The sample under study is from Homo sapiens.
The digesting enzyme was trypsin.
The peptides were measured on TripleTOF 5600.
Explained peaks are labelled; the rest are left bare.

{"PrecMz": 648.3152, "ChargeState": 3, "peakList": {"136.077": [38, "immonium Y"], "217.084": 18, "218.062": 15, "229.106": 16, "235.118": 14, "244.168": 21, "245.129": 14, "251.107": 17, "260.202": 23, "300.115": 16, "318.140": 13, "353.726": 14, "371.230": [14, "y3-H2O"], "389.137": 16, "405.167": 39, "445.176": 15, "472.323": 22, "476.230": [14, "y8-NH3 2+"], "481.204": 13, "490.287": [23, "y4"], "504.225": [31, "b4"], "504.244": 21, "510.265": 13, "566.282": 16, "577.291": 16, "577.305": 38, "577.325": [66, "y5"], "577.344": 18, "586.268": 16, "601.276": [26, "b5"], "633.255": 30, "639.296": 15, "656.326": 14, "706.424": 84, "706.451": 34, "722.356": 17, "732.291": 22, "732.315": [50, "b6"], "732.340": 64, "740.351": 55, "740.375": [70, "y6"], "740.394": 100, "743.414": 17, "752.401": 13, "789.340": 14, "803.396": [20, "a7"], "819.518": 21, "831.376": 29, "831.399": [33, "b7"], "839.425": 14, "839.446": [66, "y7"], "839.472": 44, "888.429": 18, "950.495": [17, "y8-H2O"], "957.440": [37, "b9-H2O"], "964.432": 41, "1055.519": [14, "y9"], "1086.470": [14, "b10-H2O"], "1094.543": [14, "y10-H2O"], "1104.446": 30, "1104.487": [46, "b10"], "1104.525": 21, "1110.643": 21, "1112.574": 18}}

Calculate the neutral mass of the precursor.
It comes to 1941.924 Da, via (m/z − 1.00728) × 3.

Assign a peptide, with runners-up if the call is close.
VPFC[Carbamidomethyl]PMVGSEVYSTEIK [99%]

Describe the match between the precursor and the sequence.
Computed m/z 648.3145, giving +1.1 ppm error.